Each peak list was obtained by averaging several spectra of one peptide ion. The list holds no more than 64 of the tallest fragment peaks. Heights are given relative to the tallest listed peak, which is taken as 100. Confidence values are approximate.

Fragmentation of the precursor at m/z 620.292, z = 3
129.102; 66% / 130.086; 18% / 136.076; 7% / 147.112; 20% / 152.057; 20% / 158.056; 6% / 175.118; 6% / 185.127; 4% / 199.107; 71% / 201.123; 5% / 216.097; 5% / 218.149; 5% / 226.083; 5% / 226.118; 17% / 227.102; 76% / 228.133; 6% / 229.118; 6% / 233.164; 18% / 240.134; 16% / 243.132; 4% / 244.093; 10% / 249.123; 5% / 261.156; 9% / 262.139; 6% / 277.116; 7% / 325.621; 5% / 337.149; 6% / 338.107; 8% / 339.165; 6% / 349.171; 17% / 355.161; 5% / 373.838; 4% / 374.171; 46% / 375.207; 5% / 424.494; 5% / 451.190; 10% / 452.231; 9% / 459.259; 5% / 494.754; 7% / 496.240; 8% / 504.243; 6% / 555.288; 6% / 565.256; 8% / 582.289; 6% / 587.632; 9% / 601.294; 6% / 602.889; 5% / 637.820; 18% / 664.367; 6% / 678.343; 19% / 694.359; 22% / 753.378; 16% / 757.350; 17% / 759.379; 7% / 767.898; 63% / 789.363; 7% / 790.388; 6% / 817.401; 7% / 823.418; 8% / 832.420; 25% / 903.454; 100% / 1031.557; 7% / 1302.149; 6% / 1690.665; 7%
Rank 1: PEFLNEKPQLS(ph)FSDK [very strong]
PTMs: phosphorylation on S11; Calculated mass: 1857.8550 Da; Cleavages seen: 7 of 14; Order taken from the database: P1-E2, L4-N5, E6-S11
Assigned peaks: y(1)-H2O = 129.102 | y(1)-NH3 = 130.086 | y(1) = 147.112 | a(2) = 199.107 | int NE-CO = 216.097 | int NE-H2O = 226.083 | int PQ = 226.118 | b(2) = 227.102 | int LN = 228.133 | int FL-CO = 233.164 | int NE = 244.093 | int EF-CO = 249.123 | int FL = 261.156 | y(2) = 262.139 | int EF = 277.116 | y(3) = 349.171 | b(3) = 374.171 | int FLN = 375.207 | y(8)-H3PO4 2+ = 452.231 | y(4) = 496.240 | int EFLN = 504.243 | precursor-H3PO4 3+ = 587.632 | b(5) = 601.294 | y(11)-H3PO4 2+ = 637.820 | y(6)-H3PO4 = 678.343 | y(12)-H3PO4 2+ = 694.359 | y(13)-H3PO4 2+ = 767.898 | y(14)-H3PO4 2+ = 832.420 | y(8)-H3PO4 = 903.454 | y(9)-H3PO4 = 1031.557

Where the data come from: The sample originates from Mus musculus. Note that fragmentation was by HCD.